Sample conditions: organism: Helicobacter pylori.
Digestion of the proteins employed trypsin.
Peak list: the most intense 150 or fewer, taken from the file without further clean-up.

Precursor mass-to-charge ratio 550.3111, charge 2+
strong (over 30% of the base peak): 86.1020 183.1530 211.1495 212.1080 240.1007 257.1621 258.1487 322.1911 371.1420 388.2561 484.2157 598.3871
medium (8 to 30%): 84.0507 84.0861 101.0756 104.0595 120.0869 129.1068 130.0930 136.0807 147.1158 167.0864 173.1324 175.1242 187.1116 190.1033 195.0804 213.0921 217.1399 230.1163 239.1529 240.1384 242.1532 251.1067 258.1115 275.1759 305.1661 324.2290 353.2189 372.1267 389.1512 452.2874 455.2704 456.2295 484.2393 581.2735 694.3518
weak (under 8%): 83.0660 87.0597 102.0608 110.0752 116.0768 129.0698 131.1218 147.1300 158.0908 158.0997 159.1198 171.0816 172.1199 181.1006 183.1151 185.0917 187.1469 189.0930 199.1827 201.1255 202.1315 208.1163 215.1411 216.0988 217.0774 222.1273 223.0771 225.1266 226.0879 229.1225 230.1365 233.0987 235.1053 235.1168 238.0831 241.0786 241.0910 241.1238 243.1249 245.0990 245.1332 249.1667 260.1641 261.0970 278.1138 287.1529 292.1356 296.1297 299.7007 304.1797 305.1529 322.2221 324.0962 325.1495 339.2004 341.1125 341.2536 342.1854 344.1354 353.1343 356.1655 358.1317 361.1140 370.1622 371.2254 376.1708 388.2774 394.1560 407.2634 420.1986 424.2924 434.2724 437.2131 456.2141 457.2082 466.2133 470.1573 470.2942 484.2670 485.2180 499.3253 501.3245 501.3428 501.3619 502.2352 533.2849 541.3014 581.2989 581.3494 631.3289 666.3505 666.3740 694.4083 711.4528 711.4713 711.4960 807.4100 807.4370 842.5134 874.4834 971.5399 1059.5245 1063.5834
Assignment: QEMLPIIQK
Confidence in the match: 99%
Chemical formula: C49H86N12O14S
Monoisotopic mass: 1098.6107 Da
Cleavages seen: 8 of 8
Ion assignments:
- 147.1158: y1
- 230.1163: a2
- 240.1007: b2-H2O
- 241.0786: b2-NH3
- 257.1621: y2-H2O
- 258.1115: b2
- 258.1487: y2-NH3
- 275.1759: y2
- 299.7007: y5²⁺
- 324.2290: int(LPI)
- 342.1854: int(MLP)
- 371.1420: b3-H2O
- 371.2254: y3-NH3
- 372.1267: b3-NH3
- 388.2561: y3
- 389.1512: b3
- 452.2874: int(PIIQ)
- 455.2704: int(MLPI)
- 484.2157: b4-H2O
- 485.2180: b4-H2O+i
- 501.3428: y4
- 502.2352: b4
- 541.3014: prec-H2O²⁺
- 581.2735: b5-H2O
- 581.3494: y5-NH3
- 598.3871: y5
- 694.3518: b6-H2O
- 711.4713: y6
- 807.4370: b7-H2O
- 842.5134: y7
- 971.5399: y8